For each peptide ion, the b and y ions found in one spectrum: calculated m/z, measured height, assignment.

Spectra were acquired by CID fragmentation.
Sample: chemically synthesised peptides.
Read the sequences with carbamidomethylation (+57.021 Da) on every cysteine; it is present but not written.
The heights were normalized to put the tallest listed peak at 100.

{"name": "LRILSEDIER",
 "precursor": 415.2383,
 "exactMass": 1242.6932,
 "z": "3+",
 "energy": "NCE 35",
 "peaks": [[152.5844, 1, "y2++"], [175.1190, 21, "y1"], [192.1419, 1, "b3++"], [209.1264, 14, "y3++"], [248.6839, 11, "b4++"], [266.6399, 29, "y4++"], [270.1924, 9, "b2"], [292.2000, 22, "b5++"], [304.1616, 76, "y2"], [331.1612, 11, "y5++"], [356.7213, 50, "b6++"], [374.6772, 34, "y6++"], [383.2765, 10, "b3"], [414.2347, 1, "b7++"], [417.2456, 3, "y3"], [431.2193, 1, "y7++"], [470.7767, 25, "b8++"], [487.7613, 4, "y8++"], [496.3606, 58, "b4"], [532.2725, 100, "y4"], [535.2980, 6, "b9++"], [565.8118, 26, "y9++"], [583.3926, 31, "b5"], [661.3151, 16, "y5"], [712.4352, 21, "b6"], [748.3472, 13, "y6"], [827.4622, 19, "b7"], [861.4312, 1, "y7"], [940.5462, 1, "b8"]]}

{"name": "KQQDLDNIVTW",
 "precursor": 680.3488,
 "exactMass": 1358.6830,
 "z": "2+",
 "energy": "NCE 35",
 "peaks": [[205.0972, 9, "y1"], [257.1608, 1, "b2"], [306.1448, 66, "y2"], [307.1689, 7, "b5++"], [385.2194, 1, "b3"], [405.2133, 10, "y3"], [421.7038, 1, "b7++"], [478.2458, 4, "b8++"], [500.2463, 3, "b4"], [518.2973, 2, "y4"], [527.7800, 6, "b9++"], [578.3038, 44, "b10++"], [613.3304, 11, "b5"], [632.3402, 4, "y5"], [728.3574, 8, "b6"], [747.3672, 4, "y6"], [842.4003, 5, "b7"], [860.4512, 1, "y7"], [955.4843, 30, "b8"], [975.4782, 1, "y8"], [1054.5527, 100, "b9"], [1103.5367, 1, "y9"], [1155.6005, 30, "b10"], [1231.5953, 1, "y10"]]}

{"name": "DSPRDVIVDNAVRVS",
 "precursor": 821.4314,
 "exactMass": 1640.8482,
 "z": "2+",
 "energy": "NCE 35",
 "peaks": [[300.1190, 1, "b3"], [361.2194, 1, "y3"], [392.2034, 1, "b7++"], [430.2352, 1, "y8++"], [456.2201, 2, "b4"], [460.2878, 1, "y4"], [499.2511, 1, "b9++"], [531.3250, 1, "y5"], [536.3115, 1, "y10++"], [556.2725, 1, "b10++"], [571.2471, 2, "b5"], [591.7911, 1, "b11++"], [641.3253, 1, "b12++"], [645.3679, 29, "y6"], [670.3155, 1, "b6"], [671.8755, 1, "y12++"], [719.3759, 8, "b13++"], [720.4019, 5, "y13++"], [760.3948, 4, "y7"], [763.9179, 100, "y14++"], [768.9101, 4, "b14++"], [783.3995, 1, "b7"], [859.4632, 2, "y8"], [882.4680, 10, "b8"], [972.5472, 2, "y9"], [997.4949, 22, "b9"], [1071.6157, 4, "y10"], [1111.5378, 1, "b10"], [1182.5750, 1, "b11"], [1186.6426, 2, "y11"], [1281.6433, 1, "b12"], [1342.7438, 1, "y12"], [1437.7445, 1, "b13"], [1439.7965, 1, "y13"]]}

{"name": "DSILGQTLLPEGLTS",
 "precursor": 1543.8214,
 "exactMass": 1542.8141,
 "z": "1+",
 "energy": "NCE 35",
 "peaks": [[486.2558, 1, "b5"], [506.2457, 1, "y5"], [603.2985, 58, "y6"], [614.3144, 1, "b6"], [715.3621, 2, "b7"], [716.3825, 24, "y7"], [828.4462, 12, "b8"], [829.4666, 6, "y8"], [930.5142, 7, "y9"], [941.5302, 100, "b9"], [1038.5830, 1, "b10"], [1058.5729, 2, "y10"], [1115.5942, 10, "y11"], [1167.6256, 8, "b11"], [1224.6471, 6, "b12"], [1228.6783, 7, "y12"], [1337.7311, 34, "b13"], [1341.7625, 2, "y13"], [1428.7944, 2, "y14"], [1438.7788, 31, "b14"]]}

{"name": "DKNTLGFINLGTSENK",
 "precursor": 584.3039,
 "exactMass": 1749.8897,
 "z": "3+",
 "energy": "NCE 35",
 "peaks": [[230.1135, 1, "b4++"], [239.1188, 1, "y4++"], [244.1292, 3, "b2"], [261.1557, 6, "y2"], [286.6556, 1, "b5++"], [289.6426, 1, "y5++"], [315.1663, 1, "b6++"], [318.1534, 2, "y6++"], [358.1721, 3, "b3"], [374.6954, 11, "y7++"], [388.7005, 6, "b7++"], [390.1983, 4, "y3"], [431.7169, 20, "y8++"], [445.2425, 19, "b8++"], [459.2198, 4, "b4"], [477.2303, 14, "y4"], [488.2589, 18, "y9++"], [502.2640, 16, "b9++"], [558.8060, 67, "b10++"], [561.7931, 14, "y10++"], [572.3038, 77, "b5"], [578.2780, 14, "y5"], [587.3168, 1, "b11++"], [590.3038, 1, "y11++"], [629.3253, 15, "b6"], [635.2995, 100, "y6"], [637.8406, 9, "b12++"], [646.8459, 6, "y12++"], [681.3566, 8, "b13++"], [697.3698, 3, "y13++"], [745.8779, 12, "b14++"], [748.3835, 15, "y7"], [754.3912, 6, "y14++"], [776.3937, 27, "b7"], [802.8994, 7, "b15++"], [818.4387, 2, "y15++"], [862.4265, 25, "y8"], [889.4778, 18, "b8"], [975.5106, 5, "y9"], [1003.5208, 11, "b9"], [1116.6047, 1, "b10"], [1122.5790, 1, "y10"], [1173.6262, 1, "b11"], [1179.6005, 1, "y11"], [1274.6740, 1, "b12"], [1361.7059, 1, "b13"]]}

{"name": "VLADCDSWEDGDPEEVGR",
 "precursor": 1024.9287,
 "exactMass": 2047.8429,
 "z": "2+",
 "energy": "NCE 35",
 "peaks": [[331.2088, 5, "y3"], [399.2238, 2, "b4"], [460.2514, 8, "y4"], [487.2147, 1, "y9++"], [559.2545, 2, "b5"], [589.2940, 1, "y5"], [674.2814, 7, "b6"], [686.3468, 100, "y6"], [688.2917, 2, "y12++"], [761.3134, 5, "b7"], [801.3737, 8, "y7"], [825.8205, 3, "y14++"], [858.3952, 28, "y8"], [883.3339, 6, "y15++"], [918.8525, 18, "y16++"], [947.3928, 12, "b8"], [973.4221, 30, "y9"], [975.3945, 4, "y17++"], [1076.4353, 11, "b9"], [1102.4647, 27, "y10"], [1191.4623, 17, "b10"], [1248.4838, 3, "b11"], [1288.5441, 13, "y11"], [1363.5107, 56, "b12"], [1375.5760, 12, "y12"], [1460.5635, 1, "b13"], [1490.6030, 6, "y13"], [1589.6061, 6, "b14"], [1650.6337, 5, "y14"], [1718.6487, 7, "b15"], [1765.6606, 2, "y15"], [1817.7170, 17, "b16"], [1836.6978, 1, "y16"], [1874.7385, 2, "b17"]]}

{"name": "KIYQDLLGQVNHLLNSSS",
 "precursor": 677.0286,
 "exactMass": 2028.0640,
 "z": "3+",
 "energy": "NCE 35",
 "peaks": [[193.0819, 1, "y2"], [203.1284, 1, "b3++"], [242.1863, 1, "b2"], [280.1139, 2, "y3"], [379.1956, 1, "y7++"], [381.2133, 1, "b6++"], [394.1569, 6, "y4"], [405.2496, 1, "b3"], [436.2170, 1, "y8++"], [437.7553, 1, "b7++"], [466.2660, 1, "b8++"], [507.2409, 2, "y5"], [530.2953, 4, "b9++"], [533.3082, 1, "b4"], [578.2913, 3, "y11++"], [579.8295, 7, "b10++"], [620.3250, 2, "y6"], [636.8510, 60, "b11++"], [691.3754, 1, "y13++"], [705.3804, 4, "b12++"], [757.3839, 1, "y7"], [761.9225, 14, "b13++"], [812.9181, 1, "y15++"], [818.4645, 100, "b14++"], [871.4268, 4, "y8"], [874.5033, 3, "b7"], [875.4860, 62, "b15++"], [894.4498, 1, "y16++"], [919.0020, 68, "b16++"], [931.5247, 1, "b8"], [950.9918, 2, "y17++"], [962.5180, 27, "b17++"], [970.4952, 1, "y9"], [1059.5834, 1, "b9"], [1098.5538, 1, "y10"], [1155.5753, 1, "y11"], [1158.6517, 1, "b10"], [1272.6947, 1, "b11"]]}

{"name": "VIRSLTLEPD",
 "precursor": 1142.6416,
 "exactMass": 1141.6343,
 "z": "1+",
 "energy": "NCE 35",
 "peaks": [[369.2609, 3, "b3"], [456.2929, 1, "b4"], [569.3770, 1, "b5"], [574.2719, 1, "y5"], [670.4246, 2, "b6"], [687.3560, 1, "y6"], [774.3880, 1, "y7"], [783.5087, 12, "b7"], [912.5513, 100, "b8"], [930.4891, 6, "y8"], [1009.6041, 17, "b9"], [1043.5731, 2, "y9"]]}

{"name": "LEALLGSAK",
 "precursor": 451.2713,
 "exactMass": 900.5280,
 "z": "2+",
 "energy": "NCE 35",
 "peaks": [[147.1128, 1, "y1"], [218.1499, 1, "y2"], [238.1474, 1, "y5++"], [243.1339, 36, "b2"], [305.1819, 2, "y3"], [314.1711, 10, "b3"], [330.2080, 1, "y7++"], [362.2034, 15, "y4"], [394.7292, 1, "y8++"], [427.2551, 8, "b4"], [475.2875, 16, "y5"], [540.3392, 7, "b5"], [588.3715, 12, "y6"], [597.3607, 1, "b6"], [659.4086, 100, "y7"], [684.3926, 1, "b7"], [755.4298, 1, "b8"], [788.4512, 7, "y8"]]}

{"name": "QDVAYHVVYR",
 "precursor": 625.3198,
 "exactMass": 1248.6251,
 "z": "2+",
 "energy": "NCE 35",
 "peaks": [[175.1190, 1, "y1"], [244.0928, 11, "b2"], [337.1927, 8, "y5++"], [338.1823, 24, "y2"], [343.1612, 21, "b3"], [407.1981, 2, "b7++"], [414.1983, 8, "b4"], [418.7243, 18, "y6++"], [437.2507, 47, "y3"], [454.2429, 16, "y7++"], [503.7771, 100, "y8++"], [536.3191, 43, "y4"], [538.2640, 2, "b9++"], [577.2617, 7, "b5"], [673.3780, 97, "y5"], [714.3206, 11, "b6"], [813.3890, 15, "b7"], [836.4413, 64, "y6"], [907.4785, 67, "y7"], [912.4574, 9, "b8"], [1006.5469, 33, "y8"], [1075.5208, 6, "b9"], [1121.5739, 2, "y9"]]}

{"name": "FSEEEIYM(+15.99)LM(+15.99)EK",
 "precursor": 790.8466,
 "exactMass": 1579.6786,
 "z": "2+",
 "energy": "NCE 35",
 "peaks": [[235.1077, 1, "b2"], [276.1554, 4, "y2"], [364.1503, 2, "b3"], [423.1908, 18, "y3"], [423.6904, 18, "y6++"], [480.2325, 1, "y7++"], [493.1929, 7, "b4"], [536.2748, 23, "y4"], [544.7538, 1, "y8++"], [609.2751, 1, "y9++"], [622.2355, 12, "b5"], [673.7963, 4, "y10++"], [683.3102, 35, "y5"], [717.3124, 16, "y11++"], [735.3196, 24, "b6"], [846.3736, 100, "y6"], [898.3829, 12, "b7"], [959.4576, 39, "y7"], [1045.4183, 12, "b8"], [1088.5002, 27, "y8"], [1158.5023, 13, "b9"], [1217.5428, 14, "y9"], [1305.5377, 8, "b10"], [1346.5854, 5, "y10"], [1433.6174, 1, "y11"], [1434.5803, 5, "b11"]]}

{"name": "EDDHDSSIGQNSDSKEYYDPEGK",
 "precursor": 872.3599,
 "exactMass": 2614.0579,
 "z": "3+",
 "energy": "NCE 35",
 "peaks": [[273.1319, 1, "y5++"], [333.1768, 1, "y3"], [350.1145, 1, "b6++"], [393.6305, 1, "b7++"], [430.2296, 59, "y4"], [436.1953, 1, "y7++"], [450.1725, 1, "b8++"], [497.1627, 4, "b4"], [500.7166, 1, "y8++"], [545.2566, 4, "y5"], [564.7640, 4, "y9++"], [599.7340, 3, "b11++"], [608.2800, 21, "y10++"], [612.1896, 6, "b5"], [643.2500, 4, "b12++"], [699.2216, 9, "b6"], [708.3199, 12, "y6"], [709.3095, 6, "y12++"], [744.2795, 8, "b14++"], [766.3310, 9, "y13++"], [786.2537, 7, "b7"], [808.3270, 26, "b15++"], [830.3603, 19, "y14++"], [858.8710, 10, "y15++"], [899.3377, 8, "b8"], [915.4130, 5, "y16++"], [954.3799, 4, "b17++"], [956.3592, 3, "b9"], [958.9291, 3, "y17++"], [1000.4258, 14, "y8"], [1002.4451, 14, "y18++"], [1035.9116, 4, "b18++"], [1059.9585, 1, "y19++"], [1084.4177, 100, "b10"], [1093.4250, 47, "b19++"], [1128.4880, 5, "y20++"], [1128.5208, 5, "y9"], [1206.4728, 8, "b21++"], [1215.5529, 4, "y10"], [1234.9835, 1, "b22++"], [1285.4927, 1, "b12"], [1330.5797, 3, "y11"], [1400.5197, 9, "b13"], [1417.6118, 2, "y12"], [1487.5518, 4, "b14"], [1531.6547, 1, "y13"], [1615.6466, 1, "b15"], [1916.8508, 1, "y17"]]}

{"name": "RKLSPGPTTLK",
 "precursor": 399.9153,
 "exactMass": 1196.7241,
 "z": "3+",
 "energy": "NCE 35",
 "peaks": [[130.6021, 22, "y2++"], [181.1259, 2, "y3++"], [199.6473, 5, "b3++"], [280.1761, 2, "y5++"], [285.2033, 12, "b2"], [308.6869, 1, "y6++"], [361.2445, 10, "y3"], [368.7269, 5, "b7++"], [398.2874, 1, "b3"], [400.7292, 1, "y8++"], [419.2507, 8, "b8++"], [457.2713, 9, "y9++"], [462.2922, 20, "y4"], [485.3195, 89, "b4"], [521.3188, 3, "y10++"], [526.3166, 59, "b10++"], [559.3450, 100, "y5"], [582.3722, 3, "b5"], [616.3665, 77, "y6"], [639.3937, 27, "b6"], [713.4192, 45, "y7"], [736.4464, 1, "b7"], [800.4512, 3, "y8"], [837.4941, 1, "b8"], [913.5353, 2, "y9"], [938.5418, 2, "b9"], [1051.6259, 1, "b10"]]}

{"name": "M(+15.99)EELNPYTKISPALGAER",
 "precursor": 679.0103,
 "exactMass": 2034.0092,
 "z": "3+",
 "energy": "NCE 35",
 "peaks": [[273.1557, 1, "y5++"], [277.0853, 5, "b2"], [304.1616, 1, "y2"], [308.6743, 1, "y6++"], [357.2007, 21, "y7++"], [375.1987, 3, "y3"], [400.7167, 9, "y8++"], [406.1279, 9, "b3"], [432.2201, 29, "y4"], [457.2587, 1, "y9++"], [519.2119, 7, "b4"], [521.3062, 5, "y10++"], [545.3042, 14, "y5"], [561.7604, 8, "b9++"], [571.8300, 4, "y11++"], [616.3413, 9, "y6"], [633.2549, 19, "b5"], [653.3617, 27, "y12++"], [661.8185, 89, "b11++"], [701.8881, 34, "y13++"], [710.3448, 2, "b12++"], [713.3940, 100, "y7"], [730.3076, 1, "b6"], [745.8634, 9, "b13++"], [758.9095, 25, "y14++"], [800.4261, 53, "y8"], [802.4055, 28, "b14++"], [815.4516, 30, "y15++"], [830.9162, 7, "b15++"], [866.4348, 2, "b16++"], [879.9729, 33, "y16++"], [893.3710, 3, "b7"], [913.5101, 6, "y9"], [930.9561, 1, "b17++"], [994.4186, 8, "b8"], [1041.6051, 1, "y10"], [1122.5135, 7, "b9"], [1142.6528, 1, "y11"], [1235.5977, 6, "b10"], [1305.7162, 1, "y12"], [1322.6296, 9, "b11"], [1490.7196, 1, "b13"]]}